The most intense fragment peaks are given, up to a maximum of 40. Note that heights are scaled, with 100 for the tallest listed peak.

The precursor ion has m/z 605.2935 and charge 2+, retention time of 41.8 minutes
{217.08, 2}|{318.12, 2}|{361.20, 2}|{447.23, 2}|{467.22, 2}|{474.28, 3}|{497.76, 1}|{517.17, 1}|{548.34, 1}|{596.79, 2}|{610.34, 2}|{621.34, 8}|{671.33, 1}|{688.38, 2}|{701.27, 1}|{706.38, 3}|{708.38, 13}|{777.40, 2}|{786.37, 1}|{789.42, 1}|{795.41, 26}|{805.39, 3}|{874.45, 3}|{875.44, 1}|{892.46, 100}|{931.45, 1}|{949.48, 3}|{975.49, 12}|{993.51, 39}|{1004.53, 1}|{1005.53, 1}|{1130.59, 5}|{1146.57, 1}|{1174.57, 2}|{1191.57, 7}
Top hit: SETPSSFLRW 99%
PTMs: none; Molecular formula: C55H80N14O17; Mass error: -8.4 ppm; Intensity explained: 84%; Bond coverage: 7 of 9; Organism: Homo sapiens; Observed mass: 1208.572 Da; Order not fixed by the main ion series: S1-E2, R9-W10
Fragment annotation:
217.08 b2+
318.12 b3+
361.20 y2+
474.28 y3+
621.34 y4+
688.38 int(PSSFLR)
708.38 y5+
777.40 y6-H2O+
795.41 y6+
874.45 y7-H2O+
875.44 y7-NH3+
892.46 y7+
975.49 y8-H2O+
993.51 y8+

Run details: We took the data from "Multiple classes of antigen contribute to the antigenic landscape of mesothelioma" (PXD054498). Sample source (organism): Homo sapiens. Recorded for this sample: material: pleural effusion cells; clinical group: epithelioid malignant pleural mesothelioma; extract: HLA class I peptides (W6/32 immunoprecipitation). The peptides were measured without protease digestion. Instrument = Bruker Daltonics timsTOF series.